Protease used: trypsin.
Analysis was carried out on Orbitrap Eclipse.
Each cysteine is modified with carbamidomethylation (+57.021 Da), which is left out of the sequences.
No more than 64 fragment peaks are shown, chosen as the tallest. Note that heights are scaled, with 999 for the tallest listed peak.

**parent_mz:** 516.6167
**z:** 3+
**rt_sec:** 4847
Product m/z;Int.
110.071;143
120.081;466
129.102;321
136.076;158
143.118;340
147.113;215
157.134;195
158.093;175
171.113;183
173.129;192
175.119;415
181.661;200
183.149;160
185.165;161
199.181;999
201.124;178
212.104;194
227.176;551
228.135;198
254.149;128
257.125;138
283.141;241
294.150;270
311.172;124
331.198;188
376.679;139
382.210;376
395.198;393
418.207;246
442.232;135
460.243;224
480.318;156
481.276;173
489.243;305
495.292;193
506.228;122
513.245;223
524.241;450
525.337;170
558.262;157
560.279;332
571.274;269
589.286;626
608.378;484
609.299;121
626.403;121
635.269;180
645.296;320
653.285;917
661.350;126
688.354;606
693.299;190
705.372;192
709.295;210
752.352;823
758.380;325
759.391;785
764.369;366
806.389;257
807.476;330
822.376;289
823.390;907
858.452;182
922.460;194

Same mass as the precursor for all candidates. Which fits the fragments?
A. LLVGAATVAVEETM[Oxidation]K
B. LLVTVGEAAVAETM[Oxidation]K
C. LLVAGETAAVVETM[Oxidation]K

Pick A, LLVGAATVAVEETM[Oxidation]K.

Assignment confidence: 0.99
Annotation: 129.10 = y1-H2O; 147.11 = y1; 199.18 = a2; 227.18 = b2; 228.14 = VGA internal; 294.15 = y2; 331.20 = y3-CH4SO; 376.68 = y6++; 395.20 = y3; 460.24 = y4-CH4SO; 506.23 = y4-H2O; 524.24 = y4; 525.34 = b6; 589.29 = y5-CH4SO; 608.38 = b7-H2O; 635.27 = y5-H2O; 653.29 = y5; 688.35 = y6-CH4SO; 752.35 = y6; 759.39 = y7-CH4SO; 823.39 = y7; 922.46 = y8